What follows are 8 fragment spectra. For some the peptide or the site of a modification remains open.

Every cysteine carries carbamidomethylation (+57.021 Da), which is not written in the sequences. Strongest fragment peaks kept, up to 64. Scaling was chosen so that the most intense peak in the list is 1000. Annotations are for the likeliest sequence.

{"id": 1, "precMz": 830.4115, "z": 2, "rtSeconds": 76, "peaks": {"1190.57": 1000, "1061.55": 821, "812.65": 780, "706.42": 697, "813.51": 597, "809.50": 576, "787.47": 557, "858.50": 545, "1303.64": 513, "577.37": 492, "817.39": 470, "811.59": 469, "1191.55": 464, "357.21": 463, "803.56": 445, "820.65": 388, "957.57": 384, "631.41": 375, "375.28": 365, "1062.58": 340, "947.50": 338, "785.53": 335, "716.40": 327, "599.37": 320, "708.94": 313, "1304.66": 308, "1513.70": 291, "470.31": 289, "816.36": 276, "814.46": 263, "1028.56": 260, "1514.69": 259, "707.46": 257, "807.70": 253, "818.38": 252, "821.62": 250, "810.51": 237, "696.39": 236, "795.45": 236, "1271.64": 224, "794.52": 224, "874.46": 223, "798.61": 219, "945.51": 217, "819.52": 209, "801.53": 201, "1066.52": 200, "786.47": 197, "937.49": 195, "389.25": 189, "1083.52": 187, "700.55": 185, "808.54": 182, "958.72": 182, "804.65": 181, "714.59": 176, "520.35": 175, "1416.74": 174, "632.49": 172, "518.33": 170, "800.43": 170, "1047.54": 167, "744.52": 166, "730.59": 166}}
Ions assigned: 389.25 -> y3 +E(me)VK | 520.35 -> y4 +M | 577.37 -> y5 +G | 706.42 -> y6 +E | 947.50 -> y8 +LQ | 1061.55 -> y9 +N | 1190.57 -> y10 +E | 1303.64 -> y11 +L | 1416.74 -> y12 +L | 708.94 -> y12(2+) | 357.21 -> b3 +DQL | 470.31 -> b4 +L | 599.37 -> b5 +E | 1083.52 -> b9 | 1271.64 -> b11 +GM | 1513.70 -> b13 +E(me)V | 696.39 -> b6-NH3 | 937.49 -> b8-NH3 | 1066.52 -> b9-NH3 | 707.46 -> y6 isotope | 1062.58 -> y9 isotope | 1191.55 -> y10 isotope | 1304.66 -> y11 isotope | 1514.69 -> b13 isotope
Possible sequences:
#1 DQLLENLQEGME(me)VK 85%
#2 another sequence or form 15%
Elemental formula: C70H118N18O26S
Explained intensity: 42%
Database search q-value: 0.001

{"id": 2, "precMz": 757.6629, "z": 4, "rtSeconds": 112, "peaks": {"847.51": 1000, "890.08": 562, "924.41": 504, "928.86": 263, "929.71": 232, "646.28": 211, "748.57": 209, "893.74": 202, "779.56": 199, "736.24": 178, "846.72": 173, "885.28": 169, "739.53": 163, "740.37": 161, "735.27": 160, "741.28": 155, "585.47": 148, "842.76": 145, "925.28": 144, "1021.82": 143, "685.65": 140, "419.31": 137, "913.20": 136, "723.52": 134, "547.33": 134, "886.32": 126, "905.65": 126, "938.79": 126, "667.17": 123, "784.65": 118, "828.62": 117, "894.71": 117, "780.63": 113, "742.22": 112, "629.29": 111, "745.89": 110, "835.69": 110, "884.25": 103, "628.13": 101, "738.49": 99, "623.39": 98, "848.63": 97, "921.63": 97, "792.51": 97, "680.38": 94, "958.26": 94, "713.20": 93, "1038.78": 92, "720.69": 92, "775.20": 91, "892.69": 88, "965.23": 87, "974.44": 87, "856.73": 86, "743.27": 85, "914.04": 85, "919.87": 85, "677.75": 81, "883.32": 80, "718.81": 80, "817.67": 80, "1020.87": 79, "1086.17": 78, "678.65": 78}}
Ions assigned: 419.31 -> y3 +M(ox)PR | 547.33 -> y4 +Q | 646.28 -> y5 +V | 847.51 -> y15(2+) | 883.32 -> y16(2+) +A | 623.39 -> b6 | 680.38 -> b7 +G | 779.56 -> b8 +V | 667.17 -> b14(2+) | 723.52 -> b15(2+) +L | 780.63 -> b8 isotope
Possible sequences:
#1 TLVPVLGVPVQSAALSGLDSLYSIVQM(ox)PR as its M+1 isotope 40%
#2 TLVPVLGVPVQ(deam)SAALSGLDSLYSIVQM(ox)PR 35%
#3 TLVPVLGVPVQSAALSGLDSLYSIVQMP(ox)R as its M+1 isotope 10%
#4 another sequence or form 15%

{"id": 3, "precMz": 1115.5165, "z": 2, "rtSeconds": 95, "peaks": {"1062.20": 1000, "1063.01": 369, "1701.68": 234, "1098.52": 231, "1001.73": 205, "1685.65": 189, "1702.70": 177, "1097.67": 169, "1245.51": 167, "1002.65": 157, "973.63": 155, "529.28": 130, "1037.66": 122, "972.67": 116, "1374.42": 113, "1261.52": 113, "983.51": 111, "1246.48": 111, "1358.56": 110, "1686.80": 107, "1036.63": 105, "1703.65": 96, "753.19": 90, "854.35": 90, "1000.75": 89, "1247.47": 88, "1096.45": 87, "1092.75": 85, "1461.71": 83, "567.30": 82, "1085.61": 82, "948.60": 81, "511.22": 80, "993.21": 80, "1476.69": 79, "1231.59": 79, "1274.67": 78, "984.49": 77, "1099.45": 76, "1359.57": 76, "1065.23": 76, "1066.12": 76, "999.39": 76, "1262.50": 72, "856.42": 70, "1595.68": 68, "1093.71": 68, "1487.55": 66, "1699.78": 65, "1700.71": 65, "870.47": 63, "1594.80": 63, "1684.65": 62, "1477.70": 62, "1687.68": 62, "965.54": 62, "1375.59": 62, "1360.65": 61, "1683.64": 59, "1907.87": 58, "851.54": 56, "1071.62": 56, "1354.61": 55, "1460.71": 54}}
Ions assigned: 567.30 -> y4 | 753.19 -> y6 +GE | 983.51 -> y8 +ET | 1098.52 -> y9 +D | 1245.51 -> y10 +F | 1358.56 -> y11 +L | 1487.55 -> y12 +E | 1701.68 -> y14 +P(ox)T | 851.54 -> y14(2+) | 973.63 -> y16(2+) +PF | 1037.66 -> y18(2+) +AG | 1066.12 -> y19(2+) +G | 529.28 -> b6 | 965.54 -> y8-H2O | 1683.64 -> y14-H2O | 511.22 -> b6-H2O | 854.35 -> y7 or b9-H2O | 984.49 -> y8 isotope | 1099.45 -> y9 isotope | 1246.48 -> y10 isotope | 1359.57 -> y11 isotope | 1702.70 -> y14 isotope
Possible sequences:
#1 VGAGPFP(ox)TELFDETGEFLCK 65%
#2 another sequence or form 35%

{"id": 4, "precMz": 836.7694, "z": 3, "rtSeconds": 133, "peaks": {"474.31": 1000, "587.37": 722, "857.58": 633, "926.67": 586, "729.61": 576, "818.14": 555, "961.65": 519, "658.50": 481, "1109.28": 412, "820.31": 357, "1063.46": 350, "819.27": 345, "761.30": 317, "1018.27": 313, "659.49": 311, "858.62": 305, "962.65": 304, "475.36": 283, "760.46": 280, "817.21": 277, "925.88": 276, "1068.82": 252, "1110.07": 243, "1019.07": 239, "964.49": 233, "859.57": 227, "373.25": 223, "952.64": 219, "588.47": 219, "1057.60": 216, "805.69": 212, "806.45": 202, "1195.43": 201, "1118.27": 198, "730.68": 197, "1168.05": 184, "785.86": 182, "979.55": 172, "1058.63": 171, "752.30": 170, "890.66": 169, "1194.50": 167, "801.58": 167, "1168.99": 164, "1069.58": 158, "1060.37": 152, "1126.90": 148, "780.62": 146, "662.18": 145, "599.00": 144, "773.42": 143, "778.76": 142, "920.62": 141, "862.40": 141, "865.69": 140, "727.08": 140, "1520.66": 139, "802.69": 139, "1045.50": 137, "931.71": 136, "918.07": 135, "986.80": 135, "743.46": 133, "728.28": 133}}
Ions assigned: 373.25 -> y3 +VVR | 474.31 -> y4 +T | 587.37 -> y5 +L | 658.50 -> y6 +A | 729.61 -> y7 +A | 857.58 -> y8 +Q | 1057.60 -> y10 +SI | 773.42 -> y14(2+) | 1126.90 -> y21(2+) | 964.49 -> b9 | 1063.46 -> b10 +V | 1194.50 -> b11 +M | 662.18 -> b12(2+) +Q | 890.66 -> b16(2+) | 925.88 -> b17(2+) +A | 961.65 -> b18(2+) +A | 1018.27 -> b19(2+) +L | 1068.82 -> b20(2+) +T | 1118.27 -> b21(2+) +V | 760.46 -> b7-H2O | 1109.28 -> b21-H2O(2+) | 952.64 -> y9-H2O or b18-H2O(2+) | 1045.50 -> b10-H2O or y20(2+) | 1168.05 -> b22(2+) or y22-H2O(2+) | 475.36 -> y4 isotope | 588.47 -> y5 isotope | 730.68 -> y7 isotope | 858.62 -> y8 isotope | 1058.63 -> y10 isotope
Possible sequences:
#1 (ac)-LTYTGSLGEVMQESIQAALTVVR 55%
#2 another sequence or form 45%

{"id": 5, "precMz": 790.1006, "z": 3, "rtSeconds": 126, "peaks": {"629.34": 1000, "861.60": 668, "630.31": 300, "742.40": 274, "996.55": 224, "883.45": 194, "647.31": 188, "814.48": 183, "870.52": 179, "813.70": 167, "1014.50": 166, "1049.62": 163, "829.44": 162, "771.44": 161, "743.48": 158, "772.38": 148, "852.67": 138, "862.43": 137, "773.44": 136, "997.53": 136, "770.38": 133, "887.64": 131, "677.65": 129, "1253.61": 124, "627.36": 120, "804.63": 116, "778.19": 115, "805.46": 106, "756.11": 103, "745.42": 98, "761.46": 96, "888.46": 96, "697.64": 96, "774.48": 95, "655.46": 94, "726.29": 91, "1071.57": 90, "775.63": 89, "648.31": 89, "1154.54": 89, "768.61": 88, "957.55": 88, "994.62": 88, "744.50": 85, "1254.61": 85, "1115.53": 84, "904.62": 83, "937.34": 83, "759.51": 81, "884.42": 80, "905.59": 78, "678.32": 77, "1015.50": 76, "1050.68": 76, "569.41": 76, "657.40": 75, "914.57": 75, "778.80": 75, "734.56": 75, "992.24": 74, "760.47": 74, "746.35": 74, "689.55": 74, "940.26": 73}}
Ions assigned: 629.34 -> y5 | 742.40 -> y6 +I | 829.44 -> y7 +S | 957.55 -> y8 +Q | 1014.50 -> y9 +G | 1115.53 -> y10 +T | 1071.57 -> y20(2+) | 883.45 -> b9 | 996.55 -> b10 +L | 1154.54 -> b12 +SA | 1253.61 -> b13 +V | 870.52 -> b18(2+) | 734.56 -> y14-H2O(2+) | 861.60 -> b18-H2O(2+) | 627.36 -> b13(2+) or a7 | 770.38 -> b8 or b16(2+) | 630.31 -> y5 isotope | 884.42 -> b9 isotope | 1015.50 -> y9 isotope | 1254.61 -> b13 isotope
Possible sequences:
#1 AGVSNLLDILSAVTGQSIPE(me)LEK 45%
#2 AGVSNLLDILSAVTGQSIPELE(me)K 45%
#3 another sequence or form 10%
The site of the modification is ambiguous.

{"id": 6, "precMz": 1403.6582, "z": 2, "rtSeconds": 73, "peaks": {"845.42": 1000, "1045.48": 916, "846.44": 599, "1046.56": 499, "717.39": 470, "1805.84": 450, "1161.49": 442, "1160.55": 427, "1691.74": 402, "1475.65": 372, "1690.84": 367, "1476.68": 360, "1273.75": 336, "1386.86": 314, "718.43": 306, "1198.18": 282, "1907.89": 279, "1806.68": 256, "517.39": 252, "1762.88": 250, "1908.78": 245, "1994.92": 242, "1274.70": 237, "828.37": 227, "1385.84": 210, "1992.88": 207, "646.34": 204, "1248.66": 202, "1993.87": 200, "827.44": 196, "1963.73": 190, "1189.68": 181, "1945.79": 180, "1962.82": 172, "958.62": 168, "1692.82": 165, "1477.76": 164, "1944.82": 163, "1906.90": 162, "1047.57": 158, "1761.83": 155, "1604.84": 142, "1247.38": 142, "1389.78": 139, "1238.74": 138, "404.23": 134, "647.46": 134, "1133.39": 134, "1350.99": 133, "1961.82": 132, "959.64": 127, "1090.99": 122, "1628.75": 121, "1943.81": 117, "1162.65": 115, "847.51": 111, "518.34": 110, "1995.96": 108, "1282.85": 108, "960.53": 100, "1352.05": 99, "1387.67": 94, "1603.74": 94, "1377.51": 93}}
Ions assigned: 404.23 -> y3 +TQR | 517.39 -> y4 +I | 646.34 -> y5 +E | 717.39 -> y6 +A | 845.42 -> y7 +Q | 958.62 -> y8 +I | 1045.48 -> y9 +S | 1160.55 -> y10 +D | 1273.75 -> y11 +L | 1475.65 -> y13 +SD | 1603.74 -> y14 +Q | 1690.84 -> y15 +S | 1805.84 -> y16 +N(deam) | 1906.90 -> y17 +T | 1247.38 -> y23(2+) | 1282.85 -> y24(2+) +A | 1761.83 -> b17 | 1961.82 -> b19 +SI | 827.44 -> y7-H2O | 828.37 -> y7-NH3 | 1628.75 -> b16-H2O | 1943.81 -> b19-H2O | 1944.82 -> b19-NH3 | 518.34 -> y4 isotope | 846.44 -> y7 isotope | 959.64 -> y8 isotope | 1046.56 -> y9 isotope | 1274.70 -> y11 isotope | 1476.68 -> y13 isotope | 1691.74 -> y15 isotope | 1806.68 -> y16 isotope | 1945.79 -> b19-NH3 isotope | 1962.82 -> b19 isotope
Possible sequences:
#1 ELAVQSANSTN(deam)SQSDLDSIQAEITQR 45%
#2 ELAVQSANSTNSQ(deam)SDLDSIQAEITQR 35%
#3 another sequence or form 20%
The site of the modification is ambiguous.

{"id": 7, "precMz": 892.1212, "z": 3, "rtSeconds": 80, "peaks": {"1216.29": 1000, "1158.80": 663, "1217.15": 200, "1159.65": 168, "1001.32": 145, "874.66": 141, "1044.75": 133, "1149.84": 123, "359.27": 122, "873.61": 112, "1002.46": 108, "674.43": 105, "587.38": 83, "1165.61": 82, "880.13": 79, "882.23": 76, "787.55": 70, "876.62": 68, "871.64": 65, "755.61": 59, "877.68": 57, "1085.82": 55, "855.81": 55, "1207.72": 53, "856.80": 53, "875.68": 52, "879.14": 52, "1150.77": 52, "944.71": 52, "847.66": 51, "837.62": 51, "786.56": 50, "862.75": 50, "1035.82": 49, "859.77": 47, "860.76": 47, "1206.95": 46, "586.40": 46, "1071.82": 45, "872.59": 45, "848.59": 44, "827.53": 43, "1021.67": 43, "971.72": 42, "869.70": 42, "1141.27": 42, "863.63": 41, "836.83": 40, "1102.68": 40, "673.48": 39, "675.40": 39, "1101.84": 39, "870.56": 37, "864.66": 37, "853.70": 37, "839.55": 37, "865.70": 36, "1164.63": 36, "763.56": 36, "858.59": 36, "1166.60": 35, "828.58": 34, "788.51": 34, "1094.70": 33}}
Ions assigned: 359.27 -> y3 +DPK | 586.40 -> y5 +NL | 673.48 -> y6 +S | 786.56 -> y7 +L | 1165.61 -> y10 +YSQ(deam) | 853.70 -> y15(2+) | 755.61 -> b14(2+) | 1158.80 -> b21(2+) | 1216.29 -> b22(2+) +D | 1149.84 -> b21-H2O(2+) | 1001.32 -> y18-H2O(2+) or b18(2+) | 1166.60 -> y10 isotope
Possible sequences:
#1 STLKPEGQQALDQLYSQ(deam)LSNLDPK 45%
#2 STLKPEGQQALDQLYSQLSN(deam)LDPK 35%
#3 another sequence or form 20%
The site of the modification is ambiguous.

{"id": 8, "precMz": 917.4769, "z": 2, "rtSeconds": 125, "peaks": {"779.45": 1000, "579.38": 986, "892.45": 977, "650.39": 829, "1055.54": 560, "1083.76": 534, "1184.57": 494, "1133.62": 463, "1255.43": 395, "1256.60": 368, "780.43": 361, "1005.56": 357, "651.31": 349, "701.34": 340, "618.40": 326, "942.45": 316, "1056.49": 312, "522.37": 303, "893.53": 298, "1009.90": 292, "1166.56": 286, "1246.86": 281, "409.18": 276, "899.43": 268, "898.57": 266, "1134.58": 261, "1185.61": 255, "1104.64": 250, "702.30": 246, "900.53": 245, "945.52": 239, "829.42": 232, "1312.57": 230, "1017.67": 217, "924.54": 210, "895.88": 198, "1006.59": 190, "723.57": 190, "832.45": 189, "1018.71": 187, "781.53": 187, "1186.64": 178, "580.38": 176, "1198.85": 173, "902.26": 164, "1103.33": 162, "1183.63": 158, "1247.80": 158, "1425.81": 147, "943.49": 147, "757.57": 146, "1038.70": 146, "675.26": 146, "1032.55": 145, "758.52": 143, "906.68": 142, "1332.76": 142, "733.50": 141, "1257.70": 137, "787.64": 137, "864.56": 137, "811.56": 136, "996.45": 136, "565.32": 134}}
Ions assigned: no ion series assigned
Possible sequences: unassigned

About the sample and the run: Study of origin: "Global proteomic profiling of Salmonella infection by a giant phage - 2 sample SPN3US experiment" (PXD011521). Protease for the digest: trypsin. The experiment used LTQ Orbitrap Velos as its mass spectrometer. The fragment scans are low resolution (about ±0.5 m/z).